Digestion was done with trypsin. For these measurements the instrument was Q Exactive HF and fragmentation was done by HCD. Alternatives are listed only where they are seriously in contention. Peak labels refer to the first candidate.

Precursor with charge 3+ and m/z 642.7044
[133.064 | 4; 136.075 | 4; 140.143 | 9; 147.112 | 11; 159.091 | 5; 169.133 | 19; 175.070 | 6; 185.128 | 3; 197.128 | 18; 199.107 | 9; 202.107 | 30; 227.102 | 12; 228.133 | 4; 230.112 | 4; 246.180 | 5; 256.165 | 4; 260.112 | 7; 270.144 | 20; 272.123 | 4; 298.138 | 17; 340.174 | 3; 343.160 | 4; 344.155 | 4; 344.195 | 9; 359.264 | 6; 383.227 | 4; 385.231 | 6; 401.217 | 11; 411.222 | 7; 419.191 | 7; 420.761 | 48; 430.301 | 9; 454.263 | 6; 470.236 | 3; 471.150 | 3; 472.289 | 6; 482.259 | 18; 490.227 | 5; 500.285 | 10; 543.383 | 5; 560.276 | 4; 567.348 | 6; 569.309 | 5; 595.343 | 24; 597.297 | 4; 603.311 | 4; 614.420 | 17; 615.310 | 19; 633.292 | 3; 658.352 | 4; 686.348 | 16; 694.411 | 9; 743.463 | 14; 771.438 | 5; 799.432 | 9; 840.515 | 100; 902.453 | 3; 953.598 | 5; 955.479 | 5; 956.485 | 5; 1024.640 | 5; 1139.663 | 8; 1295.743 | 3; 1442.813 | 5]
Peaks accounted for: 147.112 = y(1), 169.133 = int VP-CO, 185.128 = int AL, 197.128 = int VP, 199.107 = int PE-CO, 227.102 = int PE, 246.180 = y(2), 256.165 = int ALA, 270.144 = b(3)-H2O, 272.123 = int GVD, 298.138 = int PEA, 343.160 = int GVDA, 344.195 = int PVF, 359.264 = y(3), 383.227 = int SVPV, 401.217 = int PVFG, 411.222 = int ALPE, 419.191 = int FGVD, 420.761 = y(8)++, 430.301 = y(4), 482.259 = int PEALA, 500.285 = int PVFGV, 543.383 = y(5), 595.343 = int PEALAL, 614.420 = y(6), 615.310 = int PVFGVD, 743.463 = y(7), 840.515 = y(8), 902.453 = b(9), 953.598 = y(9), 955.479 = b(10)-H2O, 956.485 = b(10)-H2O 13C, 1024.640 = y(10), 1139.663 = y(11), 1295.743 = y(13), 1442.813 = y(14)
Interpretation: TSVPVFGVDALPEALALVK
Match confidence: secure
Next best: none found
Mods: none; Formula: C90H148N20O26; Theoretical neutral mass: 1925.0874 Da; Explained intensity: 73%; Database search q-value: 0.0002; Residues the ladder does not order: T1-V5, G7-V8